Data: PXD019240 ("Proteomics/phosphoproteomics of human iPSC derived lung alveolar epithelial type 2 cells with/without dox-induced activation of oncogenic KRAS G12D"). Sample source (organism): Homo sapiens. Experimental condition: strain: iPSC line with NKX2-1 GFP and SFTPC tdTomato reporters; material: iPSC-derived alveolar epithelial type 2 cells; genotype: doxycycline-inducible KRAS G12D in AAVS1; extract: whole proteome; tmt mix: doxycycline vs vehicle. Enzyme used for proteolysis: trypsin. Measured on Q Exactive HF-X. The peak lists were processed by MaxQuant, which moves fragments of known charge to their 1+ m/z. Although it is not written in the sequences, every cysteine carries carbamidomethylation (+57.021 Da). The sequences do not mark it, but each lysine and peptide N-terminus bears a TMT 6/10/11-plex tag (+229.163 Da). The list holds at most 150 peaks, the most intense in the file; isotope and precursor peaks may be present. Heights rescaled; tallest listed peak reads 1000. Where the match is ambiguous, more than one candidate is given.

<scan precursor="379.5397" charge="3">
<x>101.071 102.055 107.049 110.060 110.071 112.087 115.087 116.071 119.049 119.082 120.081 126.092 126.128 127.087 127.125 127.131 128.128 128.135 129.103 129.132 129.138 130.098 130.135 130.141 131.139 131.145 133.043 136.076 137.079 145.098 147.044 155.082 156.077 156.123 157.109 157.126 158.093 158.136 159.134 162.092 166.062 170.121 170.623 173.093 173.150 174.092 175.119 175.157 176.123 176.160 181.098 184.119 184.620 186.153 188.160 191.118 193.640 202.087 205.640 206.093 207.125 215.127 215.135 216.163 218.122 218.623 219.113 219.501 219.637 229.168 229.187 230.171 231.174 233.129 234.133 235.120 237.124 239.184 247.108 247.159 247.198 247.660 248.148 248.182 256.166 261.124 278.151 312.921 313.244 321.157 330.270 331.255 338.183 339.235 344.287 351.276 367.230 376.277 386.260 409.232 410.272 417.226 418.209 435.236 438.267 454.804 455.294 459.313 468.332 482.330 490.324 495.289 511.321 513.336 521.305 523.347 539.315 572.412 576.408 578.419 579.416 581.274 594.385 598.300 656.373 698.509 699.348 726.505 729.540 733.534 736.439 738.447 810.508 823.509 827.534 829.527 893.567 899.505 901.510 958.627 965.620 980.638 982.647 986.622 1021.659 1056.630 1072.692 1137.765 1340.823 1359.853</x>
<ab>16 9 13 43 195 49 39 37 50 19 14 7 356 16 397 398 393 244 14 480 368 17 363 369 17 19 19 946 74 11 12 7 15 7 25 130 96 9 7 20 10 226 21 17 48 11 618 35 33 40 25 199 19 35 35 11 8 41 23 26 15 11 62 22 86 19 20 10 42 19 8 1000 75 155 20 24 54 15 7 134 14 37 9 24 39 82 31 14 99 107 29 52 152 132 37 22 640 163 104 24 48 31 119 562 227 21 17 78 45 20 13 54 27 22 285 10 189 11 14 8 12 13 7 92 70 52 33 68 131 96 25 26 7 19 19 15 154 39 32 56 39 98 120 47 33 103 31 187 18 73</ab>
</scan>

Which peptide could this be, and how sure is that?
* HATYPYR: 0.95

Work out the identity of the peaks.
175.12: y1
338.18: y2
435.24: y3
218.12: y3++
598.30: y4
699.35: y5
367.23: b1
184.12: b1++
438.27: b2
219.64: b2++
539.32: b3
157.11: y1-H2O
158.09: y1-NH3
321.16: y2-NH3
417.23: y3-H2O
418.21: y3-NH3
581.27: y4-NH3
521.31: b3-H2O
339.24: a1
410.27: a2
511.32: a3
145.10: int(AT-CO)
155.08: int(AT-H2O)
173.09: int(AT)
233.13: int(YP-CO)
261.12: int(YP)
110.07: imm(H)
112.09: imm(R-NH3)
136.08: imm(Y)
230.17: tag ion
126.13: reporter ion
127.13: reporter ion
127.13: reporter ion
128.13: reporter ion
128.14: reporter ion
129.13: reporter ion
129.14: reporter ion
130.14: reporter ion
130.14: reporter ion
131.14: reporter ion
131.15: reporter ion
137.08: imm(Y) M+1
176.12: y1 M+1
184.62: b1++ M+1
218.62: y3++ M+1
231.17: tag ion M+1
234.13: int(YP-CO) M+1

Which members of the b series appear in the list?
b1, b2 and b3.

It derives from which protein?
Protein ITPRID2 (ITPRID2, P28290), residues 893 to 899.

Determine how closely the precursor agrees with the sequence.
Taking 379.5399 as the calculated m/z, the error equals -0.4 ppm.